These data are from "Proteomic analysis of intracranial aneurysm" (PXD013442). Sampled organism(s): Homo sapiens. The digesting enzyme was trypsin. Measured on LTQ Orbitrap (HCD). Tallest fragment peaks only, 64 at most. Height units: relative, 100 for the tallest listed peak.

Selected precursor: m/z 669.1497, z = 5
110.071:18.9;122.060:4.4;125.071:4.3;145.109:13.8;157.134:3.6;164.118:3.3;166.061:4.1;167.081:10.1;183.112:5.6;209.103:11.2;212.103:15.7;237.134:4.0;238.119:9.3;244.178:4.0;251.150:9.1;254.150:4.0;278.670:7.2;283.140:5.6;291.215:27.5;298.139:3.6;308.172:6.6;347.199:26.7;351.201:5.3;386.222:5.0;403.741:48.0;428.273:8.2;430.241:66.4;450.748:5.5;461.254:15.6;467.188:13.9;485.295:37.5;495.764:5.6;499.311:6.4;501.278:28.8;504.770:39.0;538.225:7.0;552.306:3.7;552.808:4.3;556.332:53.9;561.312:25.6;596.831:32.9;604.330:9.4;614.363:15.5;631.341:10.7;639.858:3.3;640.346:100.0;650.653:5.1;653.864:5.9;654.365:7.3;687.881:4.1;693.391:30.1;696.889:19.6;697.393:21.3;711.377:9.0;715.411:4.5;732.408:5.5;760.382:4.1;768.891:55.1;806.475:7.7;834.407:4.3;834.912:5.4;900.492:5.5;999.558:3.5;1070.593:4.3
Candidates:
#1 (+144.10)-VADALTNAVAHVDDMPNALSALSDLHAH(+57.02)K(+144.10) (moderate)
#2 (+144.10)-VADALTNAVAHVDDMPNALSALSDLH(+57.02)AHK(+144.10) (very weak)
Precursor neutral mass: 3340.712 Da
Fragment matches under the best match: y10^2 640.346 | b3 430.241 | b14^2 768.891 | y3 556.332 | y5^2 403.741 | y7^2 504.770 | y2 485.295 | y9^2 596.831 | y4 693.391 | b4 501.278 | y1 291.215 | y4^2 347.199 | y8^2 561.312 | b6-H2O 697.393 | y11^2 696.889 | Imm-H 110.071 | internal PN 212.103 | y6^2 461.254 | b5 614.363 | internal HVDD 467.188 | cleaved tag 145.109 | internal AH 209.103 | y10-H2O^2 631.341 | b11^2 604.330 | internal LH 251.150 | b13^2 711.377 | y5 806.475 | b12^2 M+1 654.365 | y3^2 278.670 | internal VAH 308.172 | b12^2 653.864 | internal PNA 283.140 | y7-H2O^2 495.764 | b8 900.492 | y12^2 732.408 | b15^2 M+1 834.912 | b6 715.411 | b10 1070.593 | y8-H2O^2 M+1 552.808 | b15^2 834.407 | y11-H2O^2 687.881 | b14-NH3^2 760.382 | internal HV 237.134 | b1 244.178 | y8-H2O^2 552.306 | b9 999.558